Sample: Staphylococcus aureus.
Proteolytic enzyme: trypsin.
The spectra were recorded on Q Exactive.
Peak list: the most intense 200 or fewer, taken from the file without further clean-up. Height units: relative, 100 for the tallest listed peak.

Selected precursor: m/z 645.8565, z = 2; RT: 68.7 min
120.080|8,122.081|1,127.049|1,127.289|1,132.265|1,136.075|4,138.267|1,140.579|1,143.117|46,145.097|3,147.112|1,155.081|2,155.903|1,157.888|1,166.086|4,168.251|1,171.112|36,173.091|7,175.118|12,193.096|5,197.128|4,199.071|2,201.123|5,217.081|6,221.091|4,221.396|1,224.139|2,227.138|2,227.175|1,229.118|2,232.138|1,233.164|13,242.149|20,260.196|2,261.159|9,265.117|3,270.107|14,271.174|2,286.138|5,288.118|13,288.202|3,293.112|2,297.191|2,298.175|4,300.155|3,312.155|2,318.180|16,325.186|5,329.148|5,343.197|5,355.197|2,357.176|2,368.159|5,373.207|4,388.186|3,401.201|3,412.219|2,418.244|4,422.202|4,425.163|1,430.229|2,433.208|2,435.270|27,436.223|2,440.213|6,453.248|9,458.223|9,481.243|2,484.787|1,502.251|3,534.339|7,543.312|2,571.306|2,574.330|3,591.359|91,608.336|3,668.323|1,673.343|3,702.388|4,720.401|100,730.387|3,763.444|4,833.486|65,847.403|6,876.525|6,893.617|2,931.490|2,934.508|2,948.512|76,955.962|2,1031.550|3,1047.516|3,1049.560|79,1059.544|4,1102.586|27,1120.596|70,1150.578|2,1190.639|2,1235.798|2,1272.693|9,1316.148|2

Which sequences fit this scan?
GIATDIEGVFIR
ID confidence: almost certain

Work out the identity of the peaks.
720.401 -> y6, 591.359 -> y5, 1049.560 -> y9, 948.512 -> y8, 1120.596 -> y10, 833.486 -> y7, 143.117 -> a2, 171.112 -> b2, 1102.586 -> y10-H2O, 435.270 -> y3, 242.149 -> b3, 270.107 -> ATD-H2O internal, 233.164 -> FI-CO internal, 288.118 -> ATD internal, 175.118 -> y1, 261.159 -> FI internal, 458.223 -> b5, 120.080 -> imm F, 534.339 -> y4, 173.091 -> AT internal, 440.213 -> b5-H2O, 217.081 -> TD internal, 343.197 -> b4, 325.186 -> b4-H2O, 286.138 -> EGV internal, 201.123 -> DI-CO internal, 702.388 -> y6-H2O, 418.244 -> y3-NH3, 288.202 -> y2, 145.097 -> AT-CO internal, 300.155 -> IEG internal, 1031.550 -> y9-H2O, 401.201 -> IATD internal, 608.336 -> y11-H2O^2, 574.330 -> y5-NH3, 543.312 -> a6, 571.306 -> b6, 229.118 -> DI internal, 931.490 -> y8-NH3, 271.174 -> y2-NH3, 199.071 -> TD-H2O internal, 433.208 -> EGVF internal, 155.081 -> AT-H2O internal, 430.229 -> a5, 224.139 -> b3-H2O

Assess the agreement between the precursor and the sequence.
The theoretical m/z is 645.8563, which gives an error of +0.4 ppm.

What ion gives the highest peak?
The ion y6 accounts for m/z 720.401: the last 6 residues (EGVFIR), charge 1+.

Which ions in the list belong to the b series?
b2, b3, b4, b5 and b6.

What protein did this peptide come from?
Pyridoxal 5'-phosphate synthase subunit PdxT (pdxT, Q99W83), residues 119 to 130.